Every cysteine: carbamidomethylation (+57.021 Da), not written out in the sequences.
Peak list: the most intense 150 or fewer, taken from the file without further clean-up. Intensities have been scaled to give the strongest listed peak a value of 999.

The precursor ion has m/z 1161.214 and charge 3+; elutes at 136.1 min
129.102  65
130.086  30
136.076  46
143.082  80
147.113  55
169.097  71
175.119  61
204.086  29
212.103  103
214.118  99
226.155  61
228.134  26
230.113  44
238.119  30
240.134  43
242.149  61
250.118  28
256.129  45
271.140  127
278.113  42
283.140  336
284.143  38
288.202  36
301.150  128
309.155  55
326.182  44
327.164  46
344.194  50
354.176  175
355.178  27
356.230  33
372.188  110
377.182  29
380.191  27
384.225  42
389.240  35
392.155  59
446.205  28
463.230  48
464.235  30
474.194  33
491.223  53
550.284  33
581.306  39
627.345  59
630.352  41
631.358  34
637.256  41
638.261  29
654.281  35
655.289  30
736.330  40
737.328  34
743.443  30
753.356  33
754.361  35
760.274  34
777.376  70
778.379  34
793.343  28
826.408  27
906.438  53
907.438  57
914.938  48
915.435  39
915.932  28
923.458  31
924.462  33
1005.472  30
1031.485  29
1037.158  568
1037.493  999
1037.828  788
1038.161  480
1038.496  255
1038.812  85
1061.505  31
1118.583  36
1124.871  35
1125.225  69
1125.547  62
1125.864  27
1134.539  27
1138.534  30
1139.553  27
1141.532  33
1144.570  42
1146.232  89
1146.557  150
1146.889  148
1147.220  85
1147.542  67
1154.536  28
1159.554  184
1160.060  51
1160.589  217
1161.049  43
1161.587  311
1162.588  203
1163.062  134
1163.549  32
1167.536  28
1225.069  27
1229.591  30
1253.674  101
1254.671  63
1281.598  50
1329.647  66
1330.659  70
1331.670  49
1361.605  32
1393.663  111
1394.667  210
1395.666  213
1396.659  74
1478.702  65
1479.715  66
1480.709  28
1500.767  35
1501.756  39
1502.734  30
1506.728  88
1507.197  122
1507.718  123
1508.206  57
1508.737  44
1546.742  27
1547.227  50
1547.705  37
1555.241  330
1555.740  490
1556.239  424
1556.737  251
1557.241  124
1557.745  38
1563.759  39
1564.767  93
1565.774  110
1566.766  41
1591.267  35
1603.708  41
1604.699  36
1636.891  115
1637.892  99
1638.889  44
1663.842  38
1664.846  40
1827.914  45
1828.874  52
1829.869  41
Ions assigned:
y1	147.113
y3	389.240
y6	777.376
y9	1134.539
y13	1603.708
y15	1828.874
y15++	914.938
y25++	1393.663
y27++	1506.728
y28++	1555.241
b2	143.082
b3	214.118
b4	301.150
b5	372.188
y1-H2O	129.102
y1-NH3	130.086
y6-H2O++	380.191
y13-H2O++	793.343
y15-NH3++	906.438
y20-NH3++	1141.532
b4-H2O	283.140
b5-H2O	354.176
b17-H2O	1563.759
b25-H2O++	1229.591
a5	344.194
AAS-H2O internal	212.103
AAS internal	230.113
SAP-H2O internal	238.119
SAP internal	256.129
AQA internal	271.140
ASAP internal	327.164
b4-H2O iso1	284.143
b5-H2O iso1	355.178
y6 iso1	778.379
y15++ iso1	915.435
y15++ iso2	915.932
y28++ iso1	1555.740
y28++ iso2	1556.239
y28++ iso3	1556.737
b17-H2O iso1	1564.767
b17-H2O iso2	1565.774
b17-H2O iso3	1566.766
y13 iso1	1604.699
y15 iso1	1829.869
Possible peptides: {"AAASAPPEEAESAQASLAPKPQEDELDSWDLEK selected as M+1": "80%", "AAASAPPEEAESAQ(deam)ASLAPKPQEDELDSWDLEK": "10%"}
The 1 Da shift has two readings: isotope or deamidation.
Protein match: C2 domain-containing protein 2 (C2CD2, Q9Y426); Precursor neutral mass: 3480.620 Da (M+1 peak)

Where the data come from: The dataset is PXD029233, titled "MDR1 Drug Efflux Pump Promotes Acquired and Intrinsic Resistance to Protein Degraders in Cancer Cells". The biological material was derived from Homo sapiens. The sample: strain: SUM159; material: cancer cells; resistance: MZ1-resistant; extract: total proteome. Cleavage enzyme: trypsin. Fragmentation | HCD.